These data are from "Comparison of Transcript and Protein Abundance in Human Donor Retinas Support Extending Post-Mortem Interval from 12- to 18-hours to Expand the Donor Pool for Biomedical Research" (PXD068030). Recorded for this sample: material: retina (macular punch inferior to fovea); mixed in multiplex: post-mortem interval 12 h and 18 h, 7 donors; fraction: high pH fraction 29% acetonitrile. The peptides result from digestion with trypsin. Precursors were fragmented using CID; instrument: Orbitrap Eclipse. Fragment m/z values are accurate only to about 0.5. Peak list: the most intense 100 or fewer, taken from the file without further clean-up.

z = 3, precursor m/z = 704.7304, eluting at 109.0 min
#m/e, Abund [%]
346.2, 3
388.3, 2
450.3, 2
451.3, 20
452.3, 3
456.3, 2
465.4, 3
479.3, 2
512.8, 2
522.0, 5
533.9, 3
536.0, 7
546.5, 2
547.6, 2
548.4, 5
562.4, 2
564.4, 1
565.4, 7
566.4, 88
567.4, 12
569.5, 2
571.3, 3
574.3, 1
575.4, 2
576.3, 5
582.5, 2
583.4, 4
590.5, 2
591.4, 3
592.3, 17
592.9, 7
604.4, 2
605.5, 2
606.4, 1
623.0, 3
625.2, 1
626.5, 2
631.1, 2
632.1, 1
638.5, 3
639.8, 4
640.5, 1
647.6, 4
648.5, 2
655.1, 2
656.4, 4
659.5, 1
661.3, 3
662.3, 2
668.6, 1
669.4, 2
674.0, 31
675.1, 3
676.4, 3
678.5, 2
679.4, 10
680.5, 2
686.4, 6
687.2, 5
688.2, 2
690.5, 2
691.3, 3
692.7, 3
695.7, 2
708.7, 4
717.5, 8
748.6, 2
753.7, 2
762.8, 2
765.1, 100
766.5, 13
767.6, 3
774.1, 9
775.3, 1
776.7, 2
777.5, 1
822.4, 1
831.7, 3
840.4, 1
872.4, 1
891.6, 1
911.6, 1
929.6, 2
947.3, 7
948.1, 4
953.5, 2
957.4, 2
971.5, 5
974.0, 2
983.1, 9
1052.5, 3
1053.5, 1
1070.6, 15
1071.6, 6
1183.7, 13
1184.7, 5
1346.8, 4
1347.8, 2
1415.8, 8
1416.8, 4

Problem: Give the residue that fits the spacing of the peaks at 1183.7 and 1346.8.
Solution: They sit 163.1 apart, and that matches tyrosine (Y) (residue mass 163.1).

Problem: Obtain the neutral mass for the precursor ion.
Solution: In daltons, 2111.169, from (m/z − 1.00728) × 3.

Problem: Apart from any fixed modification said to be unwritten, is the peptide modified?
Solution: Yes, the peptide carries a TMTpro tag on K16.

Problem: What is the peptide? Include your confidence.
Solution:
  ISVDQITDVVLYSLDK[+304.2071]: 0.99

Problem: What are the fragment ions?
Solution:
  451.3 y1
  566.4 y2
  679.4 y3
  766.5 y4
  929.6 y5
  465.4 y5 2+
  656.4 b6
  872.4 b8
  971.5 b9
  1070.6 b10
  536.0 b10 2+
  1183.7 b11
  592.3 b11 2+
  1346.8 b12
  674.0 b12 2+
  717.5 b13 2+
  774.1 b14 2+
  548.4 y2-H2O
  1052.5 b10-H2O
  1415.8 b13-H2O
  765.1 b14-H2O 2+
  452.3 y1 isotope
  567.4 y2 isotope
  680.5 y3 isotope
  767.6 y4 isotope
  1053.5 b10-H2O isotope
  1071.6 b10 isotope
  1184.7 b11 isotope
  1347.8 b12 isotope
  1416.8 b13-H2O isotope

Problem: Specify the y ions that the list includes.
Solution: y1, y2, y3, y4 and y5.

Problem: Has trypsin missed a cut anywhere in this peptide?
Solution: Count: 0.

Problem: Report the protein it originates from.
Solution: Arrestin-C (ARR3, P36575), residues 230 to 245.